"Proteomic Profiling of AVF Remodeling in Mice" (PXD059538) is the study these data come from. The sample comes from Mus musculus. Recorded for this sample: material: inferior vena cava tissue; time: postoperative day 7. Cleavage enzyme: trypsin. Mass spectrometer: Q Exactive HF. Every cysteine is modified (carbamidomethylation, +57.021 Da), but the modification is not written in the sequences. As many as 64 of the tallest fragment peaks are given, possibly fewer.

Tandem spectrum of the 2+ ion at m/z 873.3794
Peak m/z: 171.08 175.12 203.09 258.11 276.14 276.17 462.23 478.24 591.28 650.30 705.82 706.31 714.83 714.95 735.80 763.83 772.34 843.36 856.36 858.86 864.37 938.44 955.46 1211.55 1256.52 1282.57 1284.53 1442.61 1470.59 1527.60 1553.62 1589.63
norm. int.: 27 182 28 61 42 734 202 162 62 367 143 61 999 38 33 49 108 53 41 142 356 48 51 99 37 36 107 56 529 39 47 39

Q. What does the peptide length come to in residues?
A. 16 residues.

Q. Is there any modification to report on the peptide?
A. The answer is no.

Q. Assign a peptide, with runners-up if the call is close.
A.
1) MADEAGSEAHREGETR (0.99)

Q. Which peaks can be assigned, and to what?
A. 175.12 -> y1, 276.17 -> y2, 462.23 -> y4, 591.28 -> y5, 955.46 -> y8, 478.24 -> y8²⁺, 650.30 -> y12²⁺, 714.83 -> y13²⁺, 772.34 -> y14²⁺, 203.09 -> b2, 1284.53 -> b12, 1470.59 -> b14, 735.80 -> b14²⁺, 938.44 -> y8-NH3, 1211.55 -> y11-NH3, 1282.57 -> y12-NH3, 705.82 -> y13-H2O²⁺, 706.31 -> y13-NH3²⁺, 763.83 -> y14-NH3²⁺, 1553.62 -> b15-H2O, 864.37 -> prec-H2O²⁺, 258.11 -> int(EAG)

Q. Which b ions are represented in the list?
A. b2, b12 and b14.

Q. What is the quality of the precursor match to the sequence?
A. +0.4 ppm, based on a calculated m/z of 873.3790.

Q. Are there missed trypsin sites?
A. The count is 1, after R11.